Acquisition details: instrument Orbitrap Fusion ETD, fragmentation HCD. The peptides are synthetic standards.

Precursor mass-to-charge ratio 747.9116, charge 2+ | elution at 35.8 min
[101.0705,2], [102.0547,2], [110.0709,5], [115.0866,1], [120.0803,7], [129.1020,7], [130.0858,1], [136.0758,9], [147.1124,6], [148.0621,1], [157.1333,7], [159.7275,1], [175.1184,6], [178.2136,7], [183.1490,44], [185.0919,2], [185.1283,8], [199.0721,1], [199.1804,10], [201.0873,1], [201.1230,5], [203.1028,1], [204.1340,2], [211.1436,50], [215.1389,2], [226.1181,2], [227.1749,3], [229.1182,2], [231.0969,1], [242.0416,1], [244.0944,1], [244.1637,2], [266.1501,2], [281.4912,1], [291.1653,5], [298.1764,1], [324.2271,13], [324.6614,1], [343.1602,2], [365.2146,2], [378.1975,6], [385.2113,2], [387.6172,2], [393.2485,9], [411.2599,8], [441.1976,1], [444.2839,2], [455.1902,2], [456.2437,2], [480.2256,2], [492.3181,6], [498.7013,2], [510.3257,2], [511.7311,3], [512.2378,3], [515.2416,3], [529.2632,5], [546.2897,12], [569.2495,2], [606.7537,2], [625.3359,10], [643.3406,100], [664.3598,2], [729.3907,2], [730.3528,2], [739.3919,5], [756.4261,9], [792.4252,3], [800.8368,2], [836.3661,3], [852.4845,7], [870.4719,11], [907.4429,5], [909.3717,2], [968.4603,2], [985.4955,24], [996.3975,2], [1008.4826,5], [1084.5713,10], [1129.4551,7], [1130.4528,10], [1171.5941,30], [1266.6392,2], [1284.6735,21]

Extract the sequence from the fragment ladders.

Since the precursor at m/z 747.9116 has charge 2+, its neutral mass is 1493.809 Da.

From the C-terminus, the y series, with water plus one proton (19.018) as its origin:
y1 147.1124: +128.0946 = K
y2 204.1340: +57.0216 = G
y3 291.1653: +87.0313 = S
y4 378.1975: +87.0322 = S
y6 546.2897: +168.0922 = perhaps A + P (order unknown)
y7 643.3406: +97.0509 = P
y8 756.4261: +113.0855 = L/I
y9 870.4719: +114.0458 = N
y10 985.4955: +115.0236 = D
y11 1084.5713: +99.0758 = V
y12 1171.5941: +87.0228 = S
y13 1284.6735: +113.0794 = L/I
How far from the last y ion to MH+? 210.14 = perhaps L/I + P (order unknown)

b ions read from the N-terminal end; the starting point is a proton (1.007):
b2 211.1436: +210.1363 = perhaps L/I + P (order unknown)
b3 324.2271: +113.0835 = L/I
b4 411.2599: +87.0328 = S
b5 510.3257: +99.0658 = V
b7 739.3919: +229.0662 = perhaps D + N (order unknown)
b8 852.4845: +113.0926 = L/I

Result: [gap 210.1363]LSVDNLP[gap 168.0922]SSGK, incomplete where a mass is shown. Leu and Ile weigh the same, so both are written L.

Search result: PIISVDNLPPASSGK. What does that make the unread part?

210.1363: PI, 210.137 by calculation
168.0922: PA, 168.090 by calculation
Whole peptide: calculated 1493.809 Da, measured 1493.809.

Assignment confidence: 99%
Marked peaks: y1 147.1124, y2 204.1340, y3 291.1653, y4 378.1975, y6 546.2897, y7 643.3406, y8 756.4261, y9 870.4719, y10 985.4955, y11 1084.5713, y12 1171.5941, y13 1284.6735, b2 211.1436, b3 324.2271, b4 411.2599, b5 510.3257, b7 739.3919, b8 852.4845, y1-H2O 129.1020, y1-NH3 130.0858, y6-NH3 529.2632, y10-NH3 968.4603, b4-H2O 393.2485, b5-H2O 492.3181, a2 183.1490, int(II-CO) 199.1804, int(IS) 201.1230, int(II) 227.1749, int(PPA) 266.1501, int(DNL) 343.1602